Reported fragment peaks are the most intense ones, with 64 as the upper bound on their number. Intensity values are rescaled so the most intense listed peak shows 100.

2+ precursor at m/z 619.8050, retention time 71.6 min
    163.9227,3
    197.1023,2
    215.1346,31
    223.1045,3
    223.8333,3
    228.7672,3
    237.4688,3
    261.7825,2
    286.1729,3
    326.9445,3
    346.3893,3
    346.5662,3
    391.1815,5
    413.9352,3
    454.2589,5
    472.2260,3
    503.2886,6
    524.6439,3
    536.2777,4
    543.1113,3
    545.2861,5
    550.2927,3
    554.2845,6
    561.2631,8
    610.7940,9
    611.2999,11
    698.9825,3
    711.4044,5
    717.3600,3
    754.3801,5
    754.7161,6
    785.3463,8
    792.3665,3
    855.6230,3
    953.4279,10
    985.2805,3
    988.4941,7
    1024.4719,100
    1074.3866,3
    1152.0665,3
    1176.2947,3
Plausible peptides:
#1 SYGGYKEPAAPV [very high, 99%]
Mass error: -2.0 ppm
Intensity explained: 66%
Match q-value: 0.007
Precursor neutral mass: 1237.595 Da
Peak labels: y2+ (215.13); a2+ (223.10); y3+ (286.17); y5+ (454.26); b11++ (561.26); precursor-H2O++ (610.79); precursor-NH3++ (611.30); y7+ (711.40); b7+ (785.35); b9+ (953.43); y10+ (988.49); b10+ (1024.47)

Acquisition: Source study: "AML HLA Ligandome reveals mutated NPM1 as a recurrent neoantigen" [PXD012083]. Sample from Homo sapiens. The sample: material: peripheral blood mononuclear cells; clinical group: acute myeloid leukemia; extract: HLA-bound peptides (immunoprecipitation). Protease treatment was omitted before the peptides were measured. Fragmented using CID.